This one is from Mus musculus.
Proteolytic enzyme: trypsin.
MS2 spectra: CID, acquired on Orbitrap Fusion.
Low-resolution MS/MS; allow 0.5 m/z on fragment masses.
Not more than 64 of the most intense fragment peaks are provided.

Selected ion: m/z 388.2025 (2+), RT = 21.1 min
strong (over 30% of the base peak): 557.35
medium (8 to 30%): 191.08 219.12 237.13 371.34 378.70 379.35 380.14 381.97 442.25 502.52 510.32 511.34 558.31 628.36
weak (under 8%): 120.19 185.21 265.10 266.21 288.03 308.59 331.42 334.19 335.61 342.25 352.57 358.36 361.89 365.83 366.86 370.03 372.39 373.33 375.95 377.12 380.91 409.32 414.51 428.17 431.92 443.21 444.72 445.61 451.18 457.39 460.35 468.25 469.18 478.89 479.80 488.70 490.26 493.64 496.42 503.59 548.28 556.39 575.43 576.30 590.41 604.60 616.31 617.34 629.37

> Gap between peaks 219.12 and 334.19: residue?
It works out to 115.07, which fits aspartate (D) (residue mass 115.03).

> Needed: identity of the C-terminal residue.
Arginine, i.e. R.

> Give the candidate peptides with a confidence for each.
FADGSIR(+10.01) [95%]

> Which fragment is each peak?
y1 at 185.21; a2 at 191.08; b2 at 219.12; b3 at 334.19; p-18^2 at 379.35; y4 at 442.25; y4 iso1 at 443.21; y5 at 557.35; y5 iso1 at 558.31; y6 at 628.36; y6 iso1 at 629.37

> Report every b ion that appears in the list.
b2 and b3.

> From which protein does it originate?
Succinate dehydrogenase [ubiquinone] flavoprotein subunit, mitochondrial (Sdha, Q8K2B3), residues 501 to 507.

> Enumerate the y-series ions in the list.
y1, y4, y5 and y6.

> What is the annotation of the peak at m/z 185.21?
m/z 185.21 is due to y1, that is, the last residue (R), charge 1+.